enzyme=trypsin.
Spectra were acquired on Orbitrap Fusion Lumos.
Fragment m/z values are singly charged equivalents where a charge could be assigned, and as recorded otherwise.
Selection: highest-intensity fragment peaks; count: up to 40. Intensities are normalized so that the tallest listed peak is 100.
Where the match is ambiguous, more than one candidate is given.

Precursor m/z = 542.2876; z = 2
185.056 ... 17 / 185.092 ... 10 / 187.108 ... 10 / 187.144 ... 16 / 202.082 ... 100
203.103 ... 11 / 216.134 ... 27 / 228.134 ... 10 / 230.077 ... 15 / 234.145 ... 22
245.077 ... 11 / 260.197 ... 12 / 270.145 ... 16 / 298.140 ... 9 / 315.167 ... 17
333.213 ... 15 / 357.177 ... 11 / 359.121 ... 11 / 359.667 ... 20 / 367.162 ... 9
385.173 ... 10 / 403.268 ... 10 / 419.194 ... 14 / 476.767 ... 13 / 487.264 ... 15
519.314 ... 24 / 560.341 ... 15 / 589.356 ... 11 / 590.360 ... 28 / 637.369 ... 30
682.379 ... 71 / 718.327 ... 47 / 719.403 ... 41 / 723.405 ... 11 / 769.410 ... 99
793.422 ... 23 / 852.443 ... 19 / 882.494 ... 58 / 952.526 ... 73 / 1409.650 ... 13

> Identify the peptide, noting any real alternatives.
SNLSYSVVSK
P(correct): 0.99

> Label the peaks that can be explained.
234.145: y2, 333.213: y3, 519.314: y5, 682.379: y6, 769.410: y7, 882.494: y8, 202.082: b2, 315.167: b3, 216.134: y2-H2O, 185.056: b2-NH3, 298.140: b3-NH3, 385.173: b4-NH3, 187.108: int. SV, 228.134: int. NL

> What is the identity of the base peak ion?
The peak at m/z 202.082 is b2: the first 2 residues (SN), charge 1+.

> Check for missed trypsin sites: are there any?
Count: 0.